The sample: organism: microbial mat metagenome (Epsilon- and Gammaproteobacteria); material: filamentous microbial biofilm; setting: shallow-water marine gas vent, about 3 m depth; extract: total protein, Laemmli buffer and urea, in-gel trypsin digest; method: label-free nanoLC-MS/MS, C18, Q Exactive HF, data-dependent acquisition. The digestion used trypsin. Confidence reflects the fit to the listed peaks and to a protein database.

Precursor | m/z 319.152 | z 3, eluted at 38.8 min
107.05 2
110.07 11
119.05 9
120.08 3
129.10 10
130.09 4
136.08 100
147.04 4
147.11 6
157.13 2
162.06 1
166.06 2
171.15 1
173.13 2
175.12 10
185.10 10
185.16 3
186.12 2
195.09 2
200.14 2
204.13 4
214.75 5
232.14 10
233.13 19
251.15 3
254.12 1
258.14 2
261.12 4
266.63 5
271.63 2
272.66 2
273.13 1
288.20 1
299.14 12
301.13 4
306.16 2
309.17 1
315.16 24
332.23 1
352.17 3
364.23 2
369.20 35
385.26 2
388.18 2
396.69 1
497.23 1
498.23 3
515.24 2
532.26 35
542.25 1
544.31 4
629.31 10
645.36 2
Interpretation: YYPYHGR
ID confidence: 99%
PTMs: none; Formula: C46H58N12O11; Calculated mass: 954.4348 Da; Intensity explained: 76%; Cleavages seen: 6 of 6; Observed mass: 954.434 Da
Explained peaks: 110.07 (imm(H)); 136.08 (imm(Y)); 175.12 (y1); 185.10 (y3++); 195.09 (internal HG); 232.14 (y2); 233.13 (internal YP-CO); 261.12 (internal YP); 266.63 (y4++); 273.13 (internal YH-CO); 299.14 (a2); 301.13 (internal YH); 315.16 (y5++); 352.17 (y3-NH3); 369.20 (y3); 388.18 (y6-NH3++); 396.69 (y6++); 515.24 (y4-NH3); 532.26 (y4); 629.31 (y5)